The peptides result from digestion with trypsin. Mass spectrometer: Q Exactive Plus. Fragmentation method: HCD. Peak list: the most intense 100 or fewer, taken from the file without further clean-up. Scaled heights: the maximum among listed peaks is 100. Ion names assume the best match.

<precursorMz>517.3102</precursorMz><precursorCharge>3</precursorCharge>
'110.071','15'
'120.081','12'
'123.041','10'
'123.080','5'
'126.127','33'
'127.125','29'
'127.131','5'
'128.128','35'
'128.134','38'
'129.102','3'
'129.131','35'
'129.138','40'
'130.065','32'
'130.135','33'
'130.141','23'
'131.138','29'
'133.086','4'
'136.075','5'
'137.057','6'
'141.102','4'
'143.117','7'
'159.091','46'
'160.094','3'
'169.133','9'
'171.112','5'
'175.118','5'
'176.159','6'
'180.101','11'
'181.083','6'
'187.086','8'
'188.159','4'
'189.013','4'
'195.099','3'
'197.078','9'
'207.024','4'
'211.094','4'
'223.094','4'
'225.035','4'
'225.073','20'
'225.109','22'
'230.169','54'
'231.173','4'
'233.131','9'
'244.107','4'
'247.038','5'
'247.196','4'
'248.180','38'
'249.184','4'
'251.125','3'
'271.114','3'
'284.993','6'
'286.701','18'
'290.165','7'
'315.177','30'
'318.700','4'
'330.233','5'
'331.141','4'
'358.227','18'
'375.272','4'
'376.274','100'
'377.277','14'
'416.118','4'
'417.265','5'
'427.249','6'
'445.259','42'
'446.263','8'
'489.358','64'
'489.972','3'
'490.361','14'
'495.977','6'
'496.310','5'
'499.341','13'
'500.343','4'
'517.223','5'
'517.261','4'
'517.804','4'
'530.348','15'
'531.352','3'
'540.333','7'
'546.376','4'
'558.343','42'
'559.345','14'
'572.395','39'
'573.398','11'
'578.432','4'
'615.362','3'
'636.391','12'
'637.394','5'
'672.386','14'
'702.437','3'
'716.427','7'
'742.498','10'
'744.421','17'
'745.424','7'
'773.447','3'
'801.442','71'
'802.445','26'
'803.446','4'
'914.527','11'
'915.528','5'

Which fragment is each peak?
y1 376.27, y2 489.36, y3 636.39, y3++ 318.70, b1 358.23, b2 445.26, b3 558.34, b4 744.42, b5 801.44, b6 914.53, y3-CH4SO 572.40, y3-CH4SO++ 286.70, y5-CH4SO 742.50, b2-H2O 427.25, b3-H2O 540.33, a1 330.23, a2 417.27, a3 530.35, a4 716.43, a5 773.45, prec-CH4SO+++ 495.98, internal GL-CO 143.12, internal GL 171.11, internal WG 244.11, W immonium 159.09, whole tag 230.17, reporter 126.13, reporter 127.13, reporter 127.13, reporter 128.13, reporter 128.13, reporter 129.13, reporter 129.14, reporter 130.14, reporter 130.14, reporter 131.14, W immonium 13C 160.09, whole tag 13C 231.17, y1 13C 377.28, b2 13C 446.26, y2 13C 490.36, prec-CH4SO+++ 13C 496.31, a3 13C 531.35, b3 13C 559.35, y3-CH4SO 13C 573.40, y3 13C 637.39, b4 13C 745.42, b5 13C 802.45, b5 13C2 803.45, b6 13C 915.53

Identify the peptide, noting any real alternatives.
(tmt)-QSLWGLM(ox)IK(tmt)
Confidence: secure, 99%

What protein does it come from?
Translation initiation factor eIF2B subunit epsilon (Eif2b5, Q8CHW4), residues 508 to 516.

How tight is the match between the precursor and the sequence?
m/z (calc) = 517.3107; error = -1.0 ppm.

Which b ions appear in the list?
b1, b2, b3, b4, b5 and b6.